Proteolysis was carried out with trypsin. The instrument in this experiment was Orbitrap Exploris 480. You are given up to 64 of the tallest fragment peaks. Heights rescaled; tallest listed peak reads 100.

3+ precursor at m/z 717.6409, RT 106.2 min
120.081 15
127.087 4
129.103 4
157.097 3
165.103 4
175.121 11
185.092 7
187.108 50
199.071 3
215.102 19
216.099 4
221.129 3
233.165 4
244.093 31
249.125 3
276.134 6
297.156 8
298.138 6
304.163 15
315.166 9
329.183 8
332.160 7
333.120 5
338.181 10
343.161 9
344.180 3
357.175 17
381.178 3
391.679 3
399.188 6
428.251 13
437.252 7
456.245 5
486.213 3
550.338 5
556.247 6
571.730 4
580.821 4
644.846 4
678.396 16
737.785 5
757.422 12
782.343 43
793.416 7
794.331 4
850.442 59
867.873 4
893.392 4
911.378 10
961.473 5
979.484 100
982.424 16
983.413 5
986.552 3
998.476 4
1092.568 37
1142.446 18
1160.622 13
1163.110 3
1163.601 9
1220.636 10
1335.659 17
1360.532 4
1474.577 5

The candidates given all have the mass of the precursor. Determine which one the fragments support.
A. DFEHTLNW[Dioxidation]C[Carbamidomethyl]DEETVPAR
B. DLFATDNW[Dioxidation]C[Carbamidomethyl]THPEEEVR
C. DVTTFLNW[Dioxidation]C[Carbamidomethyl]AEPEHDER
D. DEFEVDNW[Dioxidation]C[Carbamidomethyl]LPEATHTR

C. Number of matched b and y ions: 1 for A, 1 for B, 15 for C and 1 for D.

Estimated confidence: 90%
Fragment assignments: 175.121 y1 | 304.163 y2 | 556.247 y4 | 782.343 y6 | 391.679 y6++ | 911.378 y7 | 982.424 y8 | 1142.446 y9 | 571.730 y9++ | 1360.532 y10 | 1474.577 y11 | 737.785 y11++ | 794.331 y12++ | 867.873 y13++ | 215.102 b2 | 893.392 y7-H2O | 298.138 b3-H2O | 399.188 b4-H2O | 187.108 a2 | 120.081 F immonium